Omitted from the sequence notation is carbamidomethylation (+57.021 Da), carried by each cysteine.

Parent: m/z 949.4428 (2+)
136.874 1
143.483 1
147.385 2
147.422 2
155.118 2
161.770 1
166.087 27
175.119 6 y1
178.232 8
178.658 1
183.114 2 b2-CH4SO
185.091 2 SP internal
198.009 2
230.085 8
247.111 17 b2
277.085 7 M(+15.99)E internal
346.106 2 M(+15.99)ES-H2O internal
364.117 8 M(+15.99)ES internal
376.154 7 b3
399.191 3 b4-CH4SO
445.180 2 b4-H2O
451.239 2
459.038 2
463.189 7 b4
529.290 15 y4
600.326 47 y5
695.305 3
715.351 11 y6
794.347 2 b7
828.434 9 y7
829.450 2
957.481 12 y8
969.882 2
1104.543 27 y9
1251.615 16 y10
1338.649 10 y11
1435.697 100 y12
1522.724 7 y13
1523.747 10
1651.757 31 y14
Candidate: VM(+15.99)ESPSFFELDAPAWR (99%)
Calculated mass: 1896.8716 Da | Mass error: -0.3 ppm | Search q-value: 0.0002 | From protein: Pyruvate dehydrogenase E1 component subunit beta (LOC113496524, A0A7E5VTA1) | Residues: 309-324 | Neutral mass: 1896.871 Da | Order not fixed by the main ion series: V1-M2, P13-W15

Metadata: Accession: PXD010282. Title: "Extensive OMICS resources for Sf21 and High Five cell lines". The study's record names Spodoptera frugiperda and Trichoplusia ni. Sample conditions: strain: High Five; material: cells; extract: tryptic peptides, high pH reversed-phase prefractionated; method: MaxQuant Andromeda peak list, HCD FTMS. Digestion: trypsin. These are deconvoluted peaks, so an ion of higher charge, the precursor included, can appear at its 1+ m/z.